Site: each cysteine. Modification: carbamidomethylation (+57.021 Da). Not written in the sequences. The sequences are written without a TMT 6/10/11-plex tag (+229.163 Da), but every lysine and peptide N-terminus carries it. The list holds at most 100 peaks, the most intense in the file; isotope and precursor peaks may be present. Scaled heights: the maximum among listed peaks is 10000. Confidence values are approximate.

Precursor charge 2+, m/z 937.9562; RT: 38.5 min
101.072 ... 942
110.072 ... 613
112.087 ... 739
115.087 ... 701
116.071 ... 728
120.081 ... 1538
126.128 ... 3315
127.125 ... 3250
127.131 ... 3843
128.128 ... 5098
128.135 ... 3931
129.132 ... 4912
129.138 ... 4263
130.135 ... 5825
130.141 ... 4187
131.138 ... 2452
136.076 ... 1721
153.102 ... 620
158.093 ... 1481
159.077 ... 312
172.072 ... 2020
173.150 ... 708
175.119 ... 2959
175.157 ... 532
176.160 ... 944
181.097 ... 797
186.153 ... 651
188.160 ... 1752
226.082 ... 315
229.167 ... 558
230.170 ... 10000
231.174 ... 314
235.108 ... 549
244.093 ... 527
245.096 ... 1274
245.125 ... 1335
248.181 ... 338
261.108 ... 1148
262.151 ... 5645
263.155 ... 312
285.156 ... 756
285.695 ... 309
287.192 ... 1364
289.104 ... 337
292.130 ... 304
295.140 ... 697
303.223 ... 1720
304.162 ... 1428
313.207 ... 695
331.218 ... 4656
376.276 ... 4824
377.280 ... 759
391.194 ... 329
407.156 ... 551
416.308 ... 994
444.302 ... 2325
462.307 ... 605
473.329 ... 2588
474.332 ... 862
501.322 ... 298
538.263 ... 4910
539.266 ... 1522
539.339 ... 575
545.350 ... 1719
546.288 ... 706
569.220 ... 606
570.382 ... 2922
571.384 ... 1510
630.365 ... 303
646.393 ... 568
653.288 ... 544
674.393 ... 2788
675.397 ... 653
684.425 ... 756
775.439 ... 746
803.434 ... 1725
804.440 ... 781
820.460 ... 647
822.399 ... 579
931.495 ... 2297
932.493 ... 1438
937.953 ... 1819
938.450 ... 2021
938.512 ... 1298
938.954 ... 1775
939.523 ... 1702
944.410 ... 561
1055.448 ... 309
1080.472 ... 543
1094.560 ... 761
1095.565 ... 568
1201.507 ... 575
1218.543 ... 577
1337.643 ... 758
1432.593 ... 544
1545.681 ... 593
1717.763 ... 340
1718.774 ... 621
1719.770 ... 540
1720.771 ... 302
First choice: TLTEEQYQDFESR
How sure: 99%
Chemical formula: C78[13C]4H124N19[15N]O30
Explained intensity: 70%
Taxon: Mus musculus
Neutral mass: 1873.898 Da
Order taken from the database: none
Assignments:
- 230.170: intact tag
- 130.135: reporter
- 262.151: y2
- 128.128: reporter
- 129.132: reporter
- 538.263: y4
- 331.218: b1
- 129.138: reporter
- 130.141: reporter
- 128.135: reporter
- 127.131: reporter
- 126.128: reporter
- 127.125: reporter
- 175.119: y1
- 674.393: b4
- 131.138: reporter
- 444.302: b2
- 931.495: b6
- 938.450: p^2+i
- 937.953: p^2
- 938.954: p^2+2i
- 803.434: b5
- 136.076: imm Y
- 303.223: a1
- 545.350: b3
- 120.081: imm F
- 539.266: y4+i
- 158.093: y1-17
- 932.493: b6+i
- 245.125: y2-17
- 416.308: a2
- 101.072: imm Q
- 804.440: b5+i
- 1094.560: b7
- 1337.643: b9
- 775.439: a5
- 112.087: imm R-17
- 675.397: b4+i
- 1201.507: y9
- 646.393: a4
- 1095.565: b7+i
- 944.410: y7
- 407.156: int(YQD)
- 653.288: y5
- 244.093: int(QD)
- 391.194: y3
- 231.174: intact tag+i
- 263.155: y2+i
- 1055.448: y8-17
- 292.130: int(QY)

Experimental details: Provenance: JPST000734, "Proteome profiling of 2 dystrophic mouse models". Sample species: Mus musculus. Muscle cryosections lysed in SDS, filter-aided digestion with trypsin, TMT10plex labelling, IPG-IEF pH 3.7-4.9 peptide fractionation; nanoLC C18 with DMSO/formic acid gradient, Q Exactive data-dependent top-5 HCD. Conditions of this sample: strain: C57BL/6 background; material: tibialis anterior muscle; health: mixed: healthy and Duchenne muscular dystrophy models; time: 80 weeks of age; multiplexed genotypes: wild type, mdx, mdx52 (3 mice each); fraction: IEF fraction 16. Digest: trypsin. Instrument = Q Exactive; fragmentation = HCD.